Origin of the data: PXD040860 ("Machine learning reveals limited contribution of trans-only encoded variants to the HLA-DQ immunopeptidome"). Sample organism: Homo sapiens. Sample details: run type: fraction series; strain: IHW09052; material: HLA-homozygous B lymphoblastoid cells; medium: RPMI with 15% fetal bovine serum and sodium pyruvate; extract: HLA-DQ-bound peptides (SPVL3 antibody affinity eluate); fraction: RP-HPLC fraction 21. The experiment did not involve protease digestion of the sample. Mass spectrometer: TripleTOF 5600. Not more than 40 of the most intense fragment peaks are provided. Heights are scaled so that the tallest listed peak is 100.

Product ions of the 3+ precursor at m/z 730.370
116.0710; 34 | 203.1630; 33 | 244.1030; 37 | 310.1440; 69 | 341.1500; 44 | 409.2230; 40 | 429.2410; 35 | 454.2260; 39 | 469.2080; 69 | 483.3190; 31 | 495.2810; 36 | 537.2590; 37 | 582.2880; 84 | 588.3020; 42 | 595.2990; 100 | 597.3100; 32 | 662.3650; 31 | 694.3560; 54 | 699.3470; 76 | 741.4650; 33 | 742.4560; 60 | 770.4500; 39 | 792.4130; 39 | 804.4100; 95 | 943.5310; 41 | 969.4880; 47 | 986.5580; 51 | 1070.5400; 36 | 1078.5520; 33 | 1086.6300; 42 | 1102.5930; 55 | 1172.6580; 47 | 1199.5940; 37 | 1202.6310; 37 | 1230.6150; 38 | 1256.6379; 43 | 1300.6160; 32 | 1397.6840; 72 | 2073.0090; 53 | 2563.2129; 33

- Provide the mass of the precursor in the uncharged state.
  Take the m/z, subtract 1.00728, multiply what remains by 3, and you get 2188.088 Da.

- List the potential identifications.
  LPDQQPIPTETFQVADRHP (secure, 99%)

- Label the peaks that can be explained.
  116.0710: y1
409.2230: y3
454.2260: b4
582.2880: b5
595.2990: y5
694.3560: y6
699.3470: y12++
792.4130: b7
804.4100: y14++
969.4880: y8
1070.5400: y9
1199.5940: y10
1300.6160: y11
1397.6840: y12

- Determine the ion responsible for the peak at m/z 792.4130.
  m/z 792.4130, ion b7, the first 7 residues (LPDQQPI), charge 1+.

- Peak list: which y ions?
  y1, y3, y5, y6, y8, y9, y10, y11, y12 and y14.